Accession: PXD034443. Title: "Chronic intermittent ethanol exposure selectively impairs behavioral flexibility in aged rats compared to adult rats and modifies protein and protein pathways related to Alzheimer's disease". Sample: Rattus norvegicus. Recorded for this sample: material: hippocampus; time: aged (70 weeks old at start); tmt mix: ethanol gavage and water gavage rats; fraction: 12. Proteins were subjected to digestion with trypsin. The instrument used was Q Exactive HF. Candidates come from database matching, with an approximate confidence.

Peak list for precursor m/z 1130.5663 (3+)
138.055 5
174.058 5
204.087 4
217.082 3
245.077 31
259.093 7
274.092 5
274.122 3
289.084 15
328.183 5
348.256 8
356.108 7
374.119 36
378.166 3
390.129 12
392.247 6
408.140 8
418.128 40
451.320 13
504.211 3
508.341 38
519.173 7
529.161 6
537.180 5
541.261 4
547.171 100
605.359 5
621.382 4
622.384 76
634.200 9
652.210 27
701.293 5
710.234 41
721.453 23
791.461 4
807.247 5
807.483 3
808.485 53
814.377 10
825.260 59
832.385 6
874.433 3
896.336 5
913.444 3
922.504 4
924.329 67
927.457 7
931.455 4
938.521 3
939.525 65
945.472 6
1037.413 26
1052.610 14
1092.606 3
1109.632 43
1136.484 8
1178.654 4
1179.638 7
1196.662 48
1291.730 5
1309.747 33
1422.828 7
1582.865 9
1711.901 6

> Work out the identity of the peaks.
[(451.320, "y1 +K[+304.2071]"), (508.341, "y2 +G"), (622.384, "y3 +N"), (721.453, "y4 +V"), (808.485, "y5 +S"), (939.525, "y6 +M"), (1052.610, "y7 +I"), (1109.632, "y8 +G"), (1196.662, "y9 +S"), (1309.747, "y10 +L"), (1422.828, "y11 +I"), (1582.865, "y12 +C[+57.0215]"), (1711.901, "y13 +E"), (174.058, "b1 +[+42.0106]-M"), (289.084, "b2 +D"), (418.128, "b3 +E"), (547.171, "b4 +E"), (710.234, "b5 +Y"), (825.260, "b6 +D"), (924.329, "b7 +V"), (1037.413, "b8 +I"), (1136.484, "b9 +V"), (605.359, "y3-NH3"), (791.461, "y5-NH3"), (922.504, "y6-NH3"), (1092.606, "y8-NH3"), (1178.654, "y9-H2O"), (1179.638, "y9-NH3"), (1291.730, "y10-H2O"), (529.161, "b4-H2O"), (807.247, "b6-H2O"), (390.129, "a3"), (519.173, "a4"), (896.336, "a7"), (217.082, "DE-CO internal"), (245.077, "DE internal"), (259.093, "EE internal"), (274.122, "C[+57.0215]I internal"), (356.108, "DEE-H2O internal"), (374.119, "DEE internal"), (378.166, "YDV internal"), (408.140, "EYD internal"), (504.211, "LTEC[+57.0215] internal"), (537.180, "DEEY internal")]

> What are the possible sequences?
* [+42.0106]-MDEEYDVIVLGTGLTEC[+57.0215]ILSGIMSVNGK[+304.2071] | very high, 99%

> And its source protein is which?
Rab GDP dissociation inhibitor alpha (Gdi1, P50398), residues 1 to 28.

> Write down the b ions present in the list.
b1, b2, b3, b4, b5, b6, b7, b8 and b9.